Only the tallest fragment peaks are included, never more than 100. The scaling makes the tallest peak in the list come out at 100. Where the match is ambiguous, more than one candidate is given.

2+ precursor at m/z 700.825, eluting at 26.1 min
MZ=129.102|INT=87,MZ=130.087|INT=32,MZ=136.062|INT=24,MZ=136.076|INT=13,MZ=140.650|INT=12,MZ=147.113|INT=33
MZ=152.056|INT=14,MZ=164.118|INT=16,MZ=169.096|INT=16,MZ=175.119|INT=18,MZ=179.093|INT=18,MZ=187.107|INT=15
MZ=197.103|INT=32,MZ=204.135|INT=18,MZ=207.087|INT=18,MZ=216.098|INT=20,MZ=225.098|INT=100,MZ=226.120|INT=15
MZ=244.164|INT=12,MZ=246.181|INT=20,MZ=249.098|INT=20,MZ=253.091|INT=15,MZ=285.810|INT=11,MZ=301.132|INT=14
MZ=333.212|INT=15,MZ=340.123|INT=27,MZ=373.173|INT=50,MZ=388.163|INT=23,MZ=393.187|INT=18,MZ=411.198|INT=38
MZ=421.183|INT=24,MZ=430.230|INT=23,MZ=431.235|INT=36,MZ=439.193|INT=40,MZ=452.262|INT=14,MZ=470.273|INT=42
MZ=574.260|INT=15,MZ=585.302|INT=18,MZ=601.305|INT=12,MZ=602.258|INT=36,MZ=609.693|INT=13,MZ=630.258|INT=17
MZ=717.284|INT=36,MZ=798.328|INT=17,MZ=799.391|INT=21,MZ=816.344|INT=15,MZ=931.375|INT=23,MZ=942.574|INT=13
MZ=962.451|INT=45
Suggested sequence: VDSHYVDDHSVK, high
Modified residues: none
Formula: C60H89N17O22
Calculated monoisotopic mass: 1399.6368 Da
Backbone bonds with an ion: 7 of 11
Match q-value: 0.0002
Residues the ladder does not order: V1-H4, V6-D7
Explained peaks: [(129.102, "y1-18"), (130.087, "y1-17"), (136.076, "immonium Y"), (147.113, "y1"), (187.107, "a2"), (246.181, "y2"), (333.212, "y3"), (340.123, "internal-DSH"), (388.163, "internal-SHY"), (411.198, "a4"), (421.183, "b4-18"), (439.193, "b4"), (452.262, "y4-18"), (470.273, "y4"), (574.260, "a5"), (585.302, "y5"), (602.258, "b5"), (798.328, "b7-18"), (799.391, "y7"), (816.344, "b7"), (931.375, "b8"), (962.451, "y8")]

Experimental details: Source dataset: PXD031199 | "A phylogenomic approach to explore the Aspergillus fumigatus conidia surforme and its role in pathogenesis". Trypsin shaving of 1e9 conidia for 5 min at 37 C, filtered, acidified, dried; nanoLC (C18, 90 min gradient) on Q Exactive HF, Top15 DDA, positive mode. Conditions of this sample: material: conidial surface peptides (trypsin shaving); medium: potato dextrose agar. Protease: trypsin. MS instrument: Q Exactive HF.